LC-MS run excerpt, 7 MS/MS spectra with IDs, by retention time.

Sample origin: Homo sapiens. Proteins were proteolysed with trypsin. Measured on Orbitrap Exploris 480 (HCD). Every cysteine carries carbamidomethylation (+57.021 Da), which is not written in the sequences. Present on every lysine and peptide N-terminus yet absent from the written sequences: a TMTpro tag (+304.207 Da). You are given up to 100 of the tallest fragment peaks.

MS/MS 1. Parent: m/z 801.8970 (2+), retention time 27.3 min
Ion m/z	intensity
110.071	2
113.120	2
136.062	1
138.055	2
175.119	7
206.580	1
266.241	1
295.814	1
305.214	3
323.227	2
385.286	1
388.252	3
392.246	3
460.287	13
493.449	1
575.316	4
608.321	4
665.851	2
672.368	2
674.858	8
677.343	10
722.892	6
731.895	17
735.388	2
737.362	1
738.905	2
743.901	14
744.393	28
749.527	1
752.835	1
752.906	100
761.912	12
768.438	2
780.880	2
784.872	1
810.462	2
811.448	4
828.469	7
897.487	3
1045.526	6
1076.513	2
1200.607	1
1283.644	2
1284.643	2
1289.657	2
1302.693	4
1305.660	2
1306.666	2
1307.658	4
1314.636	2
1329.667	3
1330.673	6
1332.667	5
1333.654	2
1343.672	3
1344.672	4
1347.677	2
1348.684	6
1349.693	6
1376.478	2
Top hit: SSES[+79.9663]PRDSVVR - 99%
Ion assignments:
- y1, 175.119
- cleaved tag, 305.214
- b1, 392.246
- y4, 460.287
- y5, 575.316
- b3, 608.321
- b10-H3PO4++, 665.851
- b4-H3PO4, 677.343
- precursor-H3PO4++, 752.906
- y7-H2O, 810.462
- y7-NH3, 811.448
- y7, 828.469
- y8-H3PO4, 897.487
- b7-H3PO4, 1045.526

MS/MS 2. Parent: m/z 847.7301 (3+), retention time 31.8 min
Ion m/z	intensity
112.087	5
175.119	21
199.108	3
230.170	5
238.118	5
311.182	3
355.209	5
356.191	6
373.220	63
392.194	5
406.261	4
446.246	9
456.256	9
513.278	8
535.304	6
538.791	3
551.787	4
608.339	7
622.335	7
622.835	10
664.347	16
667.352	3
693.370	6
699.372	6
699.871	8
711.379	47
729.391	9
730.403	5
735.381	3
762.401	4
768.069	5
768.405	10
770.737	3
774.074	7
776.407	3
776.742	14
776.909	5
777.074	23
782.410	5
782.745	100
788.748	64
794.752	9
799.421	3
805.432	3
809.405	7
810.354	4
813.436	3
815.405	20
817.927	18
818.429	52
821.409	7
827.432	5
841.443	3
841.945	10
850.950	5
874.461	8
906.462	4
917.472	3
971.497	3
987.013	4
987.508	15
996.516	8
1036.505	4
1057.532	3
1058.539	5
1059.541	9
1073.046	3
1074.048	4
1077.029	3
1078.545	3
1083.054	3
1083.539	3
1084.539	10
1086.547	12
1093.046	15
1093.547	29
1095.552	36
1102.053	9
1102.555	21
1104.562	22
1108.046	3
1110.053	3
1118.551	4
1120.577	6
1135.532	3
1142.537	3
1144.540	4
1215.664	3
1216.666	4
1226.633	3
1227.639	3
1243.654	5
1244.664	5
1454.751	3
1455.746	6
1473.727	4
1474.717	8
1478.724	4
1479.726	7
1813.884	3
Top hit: TEEARPSPAPGPGT[+79.9663]PTGT[+79.9663]PTR - 98%
Ion assignments:
- Imm-R-NH3, 112.087
- y1, 175.119
- y3-H2O, 355.209
- y3-NH3, 356.191
- y3, 373.220
- b1, 406.261
- b5++, 446.246
- y4-H3PO4, 456.256
- y5-H3PO4, 513.278
- b2, 535.304
- b9++, 622.335
- b9++ 13C, 622.835
- b3, 664.347
- b11++, 699.372
- b11++ 13C, 699.871
- y7-H3PO4, 711.379
- b4, 735.381
- b13++, 776.407
- b13++ 13C, 776.909
- b14-H3PO4++, 817.927
- b5-NH3, 874.461
- b7-NH3, 1058.539
- a9, 1215.664
- a9 13C, 1216.666
- b9-NH3, 1226.633
- b9-NH3 13C, 1227.639
- b9, 1243.654
- b9 13C, 1244.664

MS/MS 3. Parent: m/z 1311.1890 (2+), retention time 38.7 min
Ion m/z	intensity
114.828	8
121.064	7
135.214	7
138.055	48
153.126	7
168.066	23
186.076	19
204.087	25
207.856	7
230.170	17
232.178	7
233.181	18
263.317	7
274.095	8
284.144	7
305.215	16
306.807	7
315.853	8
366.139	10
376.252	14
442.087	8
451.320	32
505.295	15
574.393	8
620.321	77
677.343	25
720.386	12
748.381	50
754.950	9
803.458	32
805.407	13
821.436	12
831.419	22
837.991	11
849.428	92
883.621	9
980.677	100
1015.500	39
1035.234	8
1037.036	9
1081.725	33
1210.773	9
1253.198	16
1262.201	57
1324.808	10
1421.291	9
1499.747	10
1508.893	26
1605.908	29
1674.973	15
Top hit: AEDGATPS[+79.9663]PSNETPKK - 99%
Ion assignments:
- cleaved tag, 305.215
- b1, 376.252
- y1, 451.320
- b2, 505.295
- b3, 620.321
- b4, 677.343
- a5, 720.386
- b5, 748.381
- y8++, 754.950
- a6, 821.436
- b6-H2O, 831.419
- y10-H3PO4++, 837.991
- b6, 849.428
- y2, 883.621
- y3, 980.677
- b8-H3PO4, 1015.500
- b15-H3PO4++, 1037.036
- y4, 1081.725
- y5, 1210.773
- precursor-H3PO4++, 1262.201
- y6, 1324.808
- y8, 1508.893
- y10-H3PO4, 1674.973

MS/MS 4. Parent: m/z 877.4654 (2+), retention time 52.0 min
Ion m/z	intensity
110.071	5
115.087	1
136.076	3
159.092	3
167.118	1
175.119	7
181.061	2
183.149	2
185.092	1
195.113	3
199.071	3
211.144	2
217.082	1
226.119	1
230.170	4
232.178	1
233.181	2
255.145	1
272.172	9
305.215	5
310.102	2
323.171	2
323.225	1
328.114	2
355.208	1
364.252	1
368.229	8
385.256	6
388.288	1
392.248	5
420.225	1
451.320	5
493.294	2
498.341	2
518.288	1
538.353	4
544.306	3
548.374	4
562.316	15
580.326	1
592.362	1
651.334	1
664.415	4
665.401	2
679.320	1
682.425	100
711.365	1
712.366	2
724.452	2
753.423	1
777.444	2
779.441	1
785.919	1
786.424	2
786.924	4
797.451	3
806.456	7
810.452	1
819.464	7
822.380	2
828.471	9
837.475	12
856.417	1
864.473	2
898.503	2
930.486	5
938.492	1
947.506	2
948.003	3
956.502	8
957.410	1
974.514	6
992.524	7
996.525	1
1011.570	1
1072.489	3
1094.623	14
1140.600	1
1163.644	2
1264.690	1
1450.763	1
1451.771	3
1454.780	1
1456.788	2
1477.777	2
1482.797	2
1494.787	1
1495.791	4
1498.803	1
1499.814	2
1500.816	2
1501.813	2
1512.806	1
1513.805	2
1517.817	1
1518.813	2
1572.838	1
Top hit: STS[+79.9663]PVTDPSIPIR - 85%
Ion assignments:
- y1, 175.119
- internal IP-CO, 183.149
- internal PS, 185.092
- internal TD-H2O, 199.071
- internal IP, 211.144
- internal TD, 217.082
- cleaved tag, 305.215
- a1, 364.252
- y3-NH3, 368.229
- y3, 385.256
- b1, 392.248
- b2, 493.294
- y4, 498.341
- b3-H3PO4, 562.316
- y6-H2O, 664.415
- y6-NH3, 665.401
- y6, 682.425
- y7-H2O, 779.441
- y7, 797.451
- precursor-H3PO4++, 828.471
- b5, 856.417
- y8, 898.503
- b7-H3PO4, 974.514
- b7, 1072.489
- y10, 1094.623
- y11-H3PO4, 1163.644
- y12-H3PO4, 1264.690

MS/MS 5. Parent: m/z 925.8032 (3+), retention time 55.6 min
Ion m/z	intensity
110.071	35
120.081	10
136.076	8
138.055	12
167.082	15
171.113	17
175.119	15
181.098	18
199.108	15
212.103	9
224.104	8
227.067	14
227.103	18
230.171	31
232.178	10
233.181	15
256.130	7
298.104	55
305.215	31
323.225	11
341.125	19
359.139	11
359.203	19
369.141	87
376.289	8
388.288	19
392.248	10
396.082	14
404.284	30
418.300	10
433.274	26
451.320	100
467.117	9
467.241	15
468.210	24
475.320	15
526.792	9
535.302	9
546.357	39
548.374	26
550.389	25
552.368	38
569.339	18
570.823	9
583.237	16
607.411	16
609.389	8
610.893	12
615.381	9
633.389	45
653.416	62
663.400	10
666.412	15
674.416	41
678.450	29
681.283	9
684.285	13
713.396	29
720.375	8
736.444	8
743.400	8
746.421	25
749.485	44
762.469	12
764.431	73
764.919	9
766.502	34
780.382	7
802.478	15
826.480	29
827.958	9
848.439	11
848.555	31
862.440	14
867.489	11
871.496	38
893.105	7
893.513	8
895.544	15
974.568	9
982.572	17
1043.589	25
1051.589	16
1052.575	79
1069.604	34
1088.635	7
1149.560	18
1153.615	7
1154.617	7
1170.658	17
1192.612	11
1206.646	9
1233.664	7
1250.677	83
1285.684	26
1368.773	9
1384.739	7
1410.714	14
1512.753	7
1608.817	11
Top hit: QLQQS[+79.9663]PTPTCPTPELGSPLPSR - 90%
Ion assignments:
- y1, 175.119
- cleaved tag, 305.215
- internal PTC, 359.139
- y3, 359.203
- b1, 433.274
- y10++, 526.792
- b2, 546.357
- y5, 569.339
- b3, 674.416
- y7, 713.396
- b4, 802.478
- y8, 826.480
- b5-H3PO4, 871.496
- y10, 1052.575
- b7-H3PO4, 1069.604
- b7-H2O, 1149.560
- y11, 1153.615
- y11 13C, 1154.617
- y12-NH3, 1233.664
- y12, 1250.677
- y13, 1410.714
- y15, 1608.817

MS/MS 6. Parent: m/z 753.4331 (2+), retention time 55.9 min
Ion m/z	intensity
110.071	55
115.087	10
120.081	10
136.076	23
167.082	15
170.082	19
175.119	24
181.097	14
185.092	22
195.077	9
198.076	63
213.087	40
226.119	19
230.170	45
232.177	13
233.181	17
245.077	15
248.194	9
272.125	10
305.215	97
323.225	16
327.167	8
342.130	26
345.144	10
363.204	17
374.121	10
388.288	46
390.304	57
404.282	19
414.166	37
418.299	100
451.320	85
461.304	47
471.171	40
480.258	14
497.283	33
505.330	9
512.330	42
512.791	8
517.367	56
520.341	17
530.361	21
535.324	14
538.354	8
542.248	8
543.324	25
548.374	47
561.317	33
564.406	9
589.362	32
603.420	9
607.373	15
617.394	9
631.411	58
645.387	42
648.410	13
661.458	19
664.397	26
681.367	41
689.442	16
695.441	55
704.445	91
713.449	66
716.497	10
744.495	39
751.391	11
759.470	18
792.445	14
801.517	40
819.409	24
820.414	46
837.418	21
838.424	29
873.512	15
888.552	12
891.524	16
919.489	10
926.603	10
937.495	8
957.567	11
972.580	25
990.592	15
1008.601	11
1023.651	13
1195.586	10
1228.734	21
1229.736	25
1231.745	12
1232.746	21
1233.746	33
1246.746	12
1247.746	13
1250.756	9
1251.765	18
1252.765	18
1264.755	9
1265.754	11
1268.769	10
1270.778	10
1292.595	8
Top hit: IVNLGSS[+79.9663]K - 90% or IVNLGS[+79.9663]SK - 10%
Positional isomers that this scan does not fully resolve.
Ion assignments for the leading candidate:
- cleaved tag, 305.215
- a1, 390.304
- b1, 418.299
- y1, 451.320
- b2, 517.367
- y2-H3PO4, 520.341
- a3, 603.420
- y3-H3PO4, 607.373
- b3, 631.411
- y4-H3PO4, 664.397
- precursor-H3PO4++, 704.445
- a4, 716.497
- b4, 744.495
- b5, 801.517
- b6, 888.552
- y6-H3PO4, 891.524
- b7-H3PO4, 957.567
- y7-H3PO4, 990.592

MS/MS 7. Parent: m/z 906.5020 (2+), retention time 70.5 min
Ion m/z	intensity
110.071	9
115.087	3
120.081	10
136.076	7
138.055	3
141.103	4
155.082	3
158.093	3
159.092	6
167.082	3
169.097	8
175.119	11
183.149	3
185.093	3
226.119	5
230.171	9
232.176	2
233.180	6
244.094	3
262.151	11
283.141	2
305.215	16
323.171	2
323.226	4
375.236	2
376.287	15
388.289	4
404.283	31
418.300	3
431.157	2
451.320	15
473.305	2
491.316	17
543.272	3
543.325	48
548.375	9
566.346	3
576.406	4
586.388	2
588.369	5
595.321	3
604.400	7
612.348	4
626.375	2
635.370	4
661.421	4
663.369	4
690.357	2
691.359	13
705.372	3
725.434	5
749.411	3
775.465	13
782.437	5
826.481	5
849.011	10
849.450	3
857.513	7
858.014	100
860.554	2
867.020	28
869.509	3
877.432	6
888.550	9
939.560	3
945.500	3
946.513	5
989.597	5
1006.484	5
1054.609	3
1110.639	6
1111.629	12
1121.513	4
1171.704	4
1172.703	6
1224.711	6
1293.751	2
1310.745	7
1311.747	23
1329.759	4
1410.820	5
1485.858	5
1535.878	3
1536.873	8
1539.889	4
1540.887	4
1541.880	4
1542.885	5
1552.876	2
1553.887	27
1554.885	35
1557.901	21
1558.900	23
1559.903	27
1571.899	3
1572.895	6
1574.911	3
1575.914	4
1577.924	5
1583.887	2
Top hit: VSIGNITLS[+79.9663]PAISR - 99%
Ion assignments:
- y1-NH3, 158.093
- y1, 175.119
- y2, 262.151
- cleaved tag, 305.215
- y3, 375.236
- a1, 376.287
- b1, 404.283
- b2-H2O, 473.305
- b2, 491.316
- y5, 543.325
- a3, 576.406
- b3-H2O, 586.388
- b3, 604.400
- y6-H3PO4, 612.348
- b4, 661.421
- y7-H3PO4, 725.434
- b5, 775.465
- y8-H3PO4, 826.481
- precursor-H3PO4++, 857.513
- a6, 860.554
- b6, 888.550
- y9-H3PO4, 939.560
- b7, 989.597
- b9-H3PO4, 1171.704
- y13-H3PO4, 1310.745